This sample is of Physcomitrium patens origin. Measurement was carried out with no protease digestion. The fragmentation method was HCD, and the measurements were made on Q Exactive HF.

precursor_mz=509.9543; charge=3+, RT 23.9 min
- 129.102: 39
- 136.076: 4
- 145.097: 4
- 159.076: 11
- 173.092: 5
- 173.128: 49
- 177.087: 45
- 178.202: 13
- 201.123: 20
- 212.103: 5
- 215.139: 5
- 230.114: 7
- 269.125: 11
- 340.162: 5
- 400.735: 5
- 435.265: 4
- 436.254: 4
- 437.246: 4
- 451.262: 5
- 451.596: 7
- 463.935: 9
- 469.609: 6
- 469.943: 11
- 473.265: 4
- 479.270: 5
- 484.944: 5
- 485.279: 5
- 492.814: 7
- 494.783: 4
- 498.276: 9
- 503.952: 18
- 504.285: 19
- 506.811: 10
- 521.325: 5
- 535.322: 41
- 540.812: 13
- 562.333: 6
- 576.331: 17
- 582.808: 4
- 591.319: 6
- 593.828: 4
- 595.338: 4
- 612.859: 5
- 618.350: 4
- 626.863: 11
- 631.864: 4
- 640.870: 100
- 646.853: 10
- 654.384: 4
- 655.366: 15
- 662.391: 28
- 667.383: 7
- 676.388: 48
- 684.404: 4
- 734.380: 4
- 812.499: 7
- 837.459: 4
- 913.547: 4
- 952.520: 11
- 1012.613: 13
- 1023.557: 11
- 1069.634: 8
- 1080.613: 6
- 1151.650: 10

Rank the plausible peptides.
TVKSVERIVGPNATG - very high

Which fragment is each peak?
145.097 (int AT-CO) | 159.076 (y2-H2O) | 173.092 (int AT) | 173.128 (a2) | 177.087 (y2) | 201.123 (b2) | 212.103 (int PN) | 230.114 (y3-H2O) | 269.125 (int GPN) | 340.162 (int GPNA) | 400.735 (b7^2) | 503.952 (parent-H2O^3) | 504.285 (parent-H2O^3 13C) | 506.811 (b9^2) | 535.322 (b10^2) | 591.319 (y12-H2O^2) | 631.864 (b12-H2O^2) | 640.870 (b12^2) | 655.366 (y13-H2O^2) | 667.383 (b13-H2O^2) | 676.388 (b13^2) | 913.547 (b8) | 1012.613 (b9) | 1069.634 (b10)

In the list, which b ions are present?
b2, b7, b8, b9, b10, b12 and b13.

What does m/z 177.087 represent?
What appears at m/z 177.087 is y2, namely the last 2 residues (TG), charge 1+.

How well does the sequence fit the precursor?
The expected m/z is 509.9545, making the error -0.4 ppm.

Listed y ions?
y2.